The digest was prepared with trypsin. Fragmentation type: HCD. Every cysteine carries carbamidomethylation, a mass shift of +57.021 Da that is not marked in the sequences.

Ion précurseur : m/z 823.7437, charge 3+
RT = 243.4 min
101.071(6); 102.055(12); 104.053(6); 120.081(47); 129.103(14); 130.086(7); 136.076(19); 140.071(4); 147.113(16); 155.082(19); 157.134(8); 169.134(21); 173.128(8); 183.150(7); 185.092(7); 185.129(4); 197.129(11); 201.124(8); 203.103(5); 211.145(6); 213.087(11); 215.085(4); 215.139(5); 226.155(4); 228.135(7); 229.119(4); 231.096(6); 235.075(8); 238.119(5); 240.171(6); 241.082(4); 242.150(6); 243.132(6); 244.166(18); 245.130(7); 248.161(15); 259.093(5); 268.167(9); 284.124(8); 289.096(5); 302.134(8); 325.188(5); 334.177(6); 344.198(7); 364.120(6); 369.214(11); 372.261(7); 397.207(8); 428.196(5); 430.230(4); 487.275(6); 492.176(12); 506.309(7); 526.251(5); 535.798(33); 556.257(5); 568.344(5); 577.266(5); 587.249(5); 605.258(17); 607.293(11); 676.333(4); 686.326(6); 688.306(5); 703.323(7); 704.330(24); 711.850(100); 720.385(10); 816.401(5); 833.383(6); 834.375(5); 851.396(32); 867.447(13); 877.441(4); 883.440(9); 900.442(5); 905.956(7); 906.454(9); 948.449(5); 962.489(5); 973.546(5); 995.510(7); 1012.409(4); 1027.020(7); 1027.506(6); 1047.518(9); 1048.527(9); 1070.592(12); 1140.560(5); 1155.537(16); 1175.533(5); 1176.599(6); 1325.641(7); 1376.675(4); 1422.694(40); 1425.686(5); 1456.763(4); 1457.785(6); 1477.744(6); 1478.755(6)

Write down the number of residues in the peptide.
It has 21 residues.

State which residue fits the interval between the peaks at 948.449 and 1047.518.
The peaks are 99.069 apart, matching valine (V) with residue mass 99.068.

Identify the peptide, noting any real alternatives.
1. SM(ox)EQIVFPVPGICQFLTEETK, probability 0.99

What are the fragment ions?
711.850 y(12)++ | 120.081 Imm-F | 1422.694 y(12)+ | 851.396 b(7)+ | 704.330 b(6)+ | 169.134 internal PV-CO | 155.082 internal PG | 605.258 b(5)+ | 147.113 y(1)+ | 1155.537 y(9)+ | 248.161 y(2)+ | 129.103 y(1)-H2O+ | 867.447 y(7)+ | 492.176 b(4)+ | 102.055 Imm-E | 213.087 internal TE-H2O | 607.293 y(5)+ | 197.129 internal PV | 1048.527 b(9)+ M+1 | 883.440 y(15)++ | 268.167 internal PGI | 1047.518 b(9)+ | 235.075 b(2)+ | 1325.641 y(11)+ | 703.323 internal PGICQF | 344.198 internal VFP | 995.510 y(8)+ | 245.130 internal FP | 130.086 y(1)-NH3+ | 833.383 b(7)-H2O+ | 231.096 internal TE | 101.071 Imm-Q | 242.150 internal QI | 364.120 b(3)+ | 104.053 Imm-M | 428.196 internal PGIC | 948.449 b(8)+ | 289.096 internal CQ | 259.093 internal EE | 577.266 a(5)+ | 215.139 internal LT | 556.257 internal PGICQ | 834.375 b(7)-NH3+ | 587.249 b(5)-H2O+ | 203.103 internal TE-CO | 676.333 a(6)+ | 241.082 internal EE-H2O

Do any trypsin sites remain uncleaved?
Missed sites: 0.

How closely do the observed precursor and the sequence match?
Against the calculated m/z of 823.7395, the error is +5.1 ppm.

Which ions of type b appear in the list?
b2, b3, b4, b5, b6, b7, b8 and b9.

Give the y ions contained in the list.
y1, y2, y5, y7, y8, y9, y11, y12 and y15.